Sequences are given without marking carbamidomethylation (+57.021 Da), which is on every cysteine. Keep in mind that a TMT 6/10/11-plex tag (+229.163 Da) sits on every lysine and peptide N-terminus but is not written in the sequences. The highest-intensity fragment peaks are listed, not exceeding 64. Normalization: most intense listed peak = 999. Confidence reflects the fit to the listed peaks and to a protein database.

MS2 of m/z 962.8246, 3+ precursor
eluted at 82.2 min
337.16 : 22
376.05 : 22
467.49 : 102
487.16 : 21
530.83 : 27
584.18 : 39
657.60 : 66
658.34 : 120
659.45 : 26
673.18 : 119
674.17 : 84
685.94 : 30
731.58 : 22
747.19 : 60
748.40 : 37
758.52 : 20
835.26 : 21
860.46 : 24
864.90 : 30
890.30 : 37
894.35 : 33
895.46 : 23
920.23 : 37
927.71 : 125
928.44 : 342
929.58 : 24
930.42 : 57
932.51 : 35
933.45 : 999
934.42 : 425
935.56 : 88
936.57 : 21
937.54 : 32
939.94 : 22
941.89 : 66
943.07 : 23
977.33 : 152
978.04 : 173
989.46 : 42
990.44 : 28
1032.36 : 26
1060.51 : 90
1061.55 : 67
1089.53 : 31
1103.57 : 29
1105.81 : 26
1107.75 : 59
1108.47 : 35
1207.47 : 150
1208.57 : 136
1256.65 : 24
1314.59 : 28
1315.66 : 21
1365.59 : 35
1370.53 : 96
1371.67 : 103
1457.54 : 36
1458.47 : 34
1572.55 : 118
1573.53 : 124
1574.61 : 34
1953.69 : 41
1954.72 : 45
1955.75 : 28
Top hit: SGPFELEAFYSDPQGVPYPEAK 99%
PTMs: only the fixed ones; Theoretical neutral mass: 2885.4529 Da; Intensity explained: 64%; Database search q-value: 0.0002; Residues the ladder does not order: S1-E5, P17-Y18, P19-A21
Peak annotations: y(1) = 376.05, y(4) = 673.18, y(4)++ = 337.16, y(6) = 933.45, y(6)++ = 467.49, y(8) = 1089.53, y(10) = 1314.59, y(10)++ = 658.34, b(5) = 747.19, b(6) = 860.46, b(7) = 989.46, b(8) = 1060.51, b(9) = 1207.47, b(10) = 1370.53, b(11) = 1457.54, b(12) = 1572.55, b(13)++ = 835.26, b(15)++ = 927.71, b(16) = 1953.69, b(16)++ = 977.33, b(14)-H2O++ = 890.30, y(6) isotope = 934.42, b(7) isotope = 990.44, b(8) isotope = 1061.55, y(10) isotope = 1315.66, b(10) isotope = 1371.67, b(11) isotope = 1458.47, b(12) isotope = 1573.53, b(16) isotope = 1954.72

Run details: Taxon: Sus scrofa domesticus. The sample: material: lung tissue; tmt mix: control and hydrogen sulfide inhalation lung samples; fraction: fraction 4. Protein cleavage by trypsin. Fragmentation: CID; instrument: Orbitrap Fusion Lumos. Fragment tolerance: 0.5 m/z.